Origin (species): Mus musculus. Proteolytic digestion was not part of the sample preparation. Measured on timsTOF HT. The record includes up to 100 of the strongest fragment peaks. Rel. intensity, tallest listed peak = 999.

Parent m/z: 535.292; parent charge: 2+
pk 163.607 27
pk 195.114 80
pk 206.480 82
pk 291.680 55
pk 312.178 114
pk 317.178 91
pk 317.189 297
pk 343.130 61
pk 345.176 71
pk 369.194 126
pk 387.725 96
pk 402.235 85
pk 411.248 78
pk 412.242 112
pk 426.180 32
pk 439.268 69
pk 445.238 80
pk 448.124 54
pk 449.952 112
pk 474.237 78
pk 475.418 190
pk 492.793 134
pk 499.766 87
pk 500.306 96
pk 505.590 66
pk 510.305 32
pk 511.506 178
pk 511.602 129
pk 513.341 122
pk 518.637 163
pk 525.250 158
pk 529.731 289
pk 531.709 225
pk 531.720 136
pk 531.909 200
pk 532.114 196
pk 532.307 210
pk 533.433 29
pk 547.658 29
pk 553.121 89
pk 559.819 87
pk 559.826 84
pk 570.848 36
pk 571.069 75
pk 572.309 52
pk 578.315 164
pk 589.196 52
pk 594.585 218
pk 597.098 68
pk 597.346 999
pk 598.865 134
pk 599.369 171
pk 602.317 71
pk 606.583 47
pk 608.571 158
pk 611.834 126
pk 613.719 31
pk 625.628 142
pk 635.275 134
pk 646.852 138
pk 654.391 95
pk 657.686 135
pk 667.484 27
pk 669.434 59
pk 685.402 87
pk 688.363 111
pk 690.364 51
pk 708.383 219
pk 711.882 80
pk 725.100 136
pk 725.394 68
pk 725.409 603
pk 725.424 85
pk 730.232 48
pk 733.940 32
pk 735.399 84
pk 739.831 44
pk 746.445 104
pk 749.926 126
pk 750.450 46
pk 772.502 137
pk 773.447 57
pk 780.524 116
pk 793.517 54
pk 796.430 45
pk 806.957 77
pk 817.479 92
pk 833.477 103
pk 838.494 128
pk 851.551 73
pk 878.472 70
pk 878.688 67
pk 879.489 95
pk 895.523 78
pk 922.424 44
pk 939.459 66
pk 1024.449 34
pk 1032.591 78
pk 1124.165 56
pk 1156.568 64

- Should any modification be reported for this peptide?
  None.

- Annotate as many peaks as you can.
  312.18: y(2) +HR, 411.25: y(3) +V, 510.31: y(4) +V, 597.35: y(5) +S, 725.41: y(6) +Q, 838.49: y(7) +L, 895.52: y(8) +G, 345.18: b(4), 708.38: y(6)-NH3, 878.47: y(8)-NH3

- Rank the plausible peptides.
  SSGLQSVVHR
Match confidence: 99%
Other contenders: nothing close